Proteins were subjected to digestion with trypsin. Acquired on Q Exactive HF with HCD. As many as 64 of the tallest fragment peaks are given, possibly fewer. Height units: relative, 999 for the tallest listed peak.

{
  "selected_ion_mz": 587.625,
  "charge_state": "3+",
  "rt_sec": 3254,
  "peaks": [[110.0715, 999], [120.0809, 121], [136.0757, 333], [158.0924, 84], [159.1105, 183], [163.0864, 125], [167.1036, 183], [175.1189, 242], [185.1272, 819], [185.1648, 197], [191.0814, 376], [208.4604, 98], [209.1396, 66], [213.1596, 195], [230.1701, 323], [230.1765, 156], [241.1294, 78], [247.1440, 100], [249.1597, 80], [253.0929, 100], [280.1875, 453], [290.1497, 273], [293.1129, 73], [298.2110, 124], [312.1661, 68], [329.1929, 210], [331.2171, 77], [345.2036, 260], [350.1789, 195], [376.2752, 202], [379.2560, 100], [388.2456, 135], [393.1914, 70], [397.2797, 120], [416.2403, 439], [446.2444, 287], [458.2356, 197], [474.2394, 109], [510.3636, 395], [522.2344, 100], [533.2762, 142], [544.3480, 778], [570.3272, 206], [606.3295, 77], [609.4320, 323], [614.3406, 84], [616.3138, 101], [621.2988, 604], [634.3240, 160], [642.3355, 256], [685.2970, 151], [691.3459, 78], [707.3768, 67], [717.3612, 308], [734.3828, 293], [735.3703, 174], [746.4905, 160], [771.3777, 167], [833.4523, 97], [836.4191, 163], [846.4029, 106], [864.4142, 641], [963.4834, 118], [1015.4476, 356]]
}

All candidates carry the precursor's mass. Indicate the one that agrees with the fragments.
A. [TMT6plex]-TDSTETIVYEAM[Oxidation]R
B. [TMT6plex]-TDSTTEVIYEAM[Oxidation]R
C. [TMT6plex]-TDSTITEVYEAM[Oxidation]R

Candidate B.

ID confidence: 99%
Peak assignments: 136.0757 (immonium Y), 158.0924 (y1-NH3), 175.1189 (y1), 230.1701 (whole tag), 329.1929 (y3-CH4SO), 331.2171 (b1), 393.1914 (y3), 446.2444 (b2), 458.2356 (y4-CH4SO), 522.2344 (y4), 533.2762 (b3), 606.3295 (a4), 616.3138 (b4-H2O), 621.2988 (y5-CH4SO), 634.3240 (b4), 685.2970 (y5), 707.3768 (a5), 717.3612 (b5-H2O), 734.3828 (y6-CH4SO), 735.3703 (b5), 833.4523 (y7-CH4SO), 836.4191 (a6), 846.4029 (b6-H2O), 864.4142 (b6), 963.4834 (b7)